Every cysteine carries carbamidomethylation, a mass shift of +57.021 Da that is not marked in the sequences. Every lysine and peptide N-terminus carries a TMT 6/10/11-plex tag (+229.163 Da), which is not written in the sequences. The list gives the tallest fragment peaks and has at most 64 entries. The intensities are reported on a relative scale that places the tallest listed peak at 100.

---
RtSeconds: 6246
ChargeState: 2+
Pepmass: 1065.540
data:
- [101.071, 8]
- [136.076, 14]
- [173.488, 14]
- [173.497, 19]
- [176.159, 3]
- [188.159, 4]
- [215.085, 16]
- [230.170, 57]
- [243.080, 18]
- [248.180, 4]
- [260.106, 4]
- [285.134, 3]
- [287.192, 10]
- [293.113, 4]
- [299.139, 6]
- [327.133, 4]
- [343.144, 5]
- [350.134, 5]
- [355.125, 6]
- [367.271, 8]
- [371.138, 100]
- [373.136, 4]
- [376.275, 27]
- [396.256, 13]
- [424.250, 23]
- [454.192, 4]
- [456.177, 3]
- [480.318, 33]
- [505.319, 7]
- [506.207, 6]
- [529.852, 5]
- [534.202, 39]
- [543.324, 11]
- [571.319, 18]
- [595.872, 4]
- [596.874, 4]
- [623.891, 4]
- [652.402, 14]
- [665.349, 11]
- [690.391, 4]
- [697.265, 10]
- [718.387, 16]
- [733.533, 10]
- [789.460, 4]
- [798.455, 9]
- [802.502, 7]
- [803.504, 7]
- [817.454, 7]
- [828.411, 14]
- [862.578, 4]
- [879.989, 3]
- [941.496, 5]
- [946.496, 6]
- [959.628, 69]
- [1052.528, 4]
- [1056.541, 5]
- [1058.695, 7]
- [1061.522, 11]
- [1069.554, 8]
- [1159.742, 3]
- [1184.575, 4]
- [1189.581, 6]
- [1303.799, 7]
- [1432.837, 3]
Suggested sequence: GHFFVEDQIYCEK 0.99
Modifications: only the fixed ones
Intensity explained: 39%
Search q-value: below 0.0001
Observed mass: 2129.065 Da
Peak identities:
mz,ion
101.071,Imm-Q
136.076,Imm-Y
230.170,whole tag
287.192,b1
355.125,internal EDQ-H2O
373.136,internal EDQ
376.275,y1
396.256,a2
424.250,b2
505.319,y2
543.324,a3
571.319,b3
665.349,y3
690.391,a4
718.387,b4
789.460,a5
817.454,b5
828.411,y4
941.496,y5
946.496,b6
1052.528,y6-NH3
1056.541,precursor-H2O(2+)
1061.522,b7
1069.554,y6
1184.575,y7
1189.581,b8

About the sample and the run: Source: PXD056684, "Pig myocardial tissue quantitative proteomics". The biological material was derived from Sus scrofa domesticus. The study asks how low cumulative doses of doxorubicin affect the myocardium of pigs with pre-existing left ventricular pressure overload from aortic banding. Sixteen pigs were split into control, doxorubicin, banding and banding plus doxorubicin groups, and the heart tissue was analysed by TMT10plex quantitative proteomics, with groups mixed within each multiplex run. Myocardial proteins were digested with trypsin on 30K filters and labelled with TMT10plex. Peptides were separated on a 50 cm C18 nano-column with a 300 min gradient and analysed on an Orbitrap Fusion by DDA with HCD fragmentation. Conditions of this sample: strain: Large White; material: myocardial tissue. The proteins underwent trypsin digestion. Instrument: Orbitrap Fusion, HCD.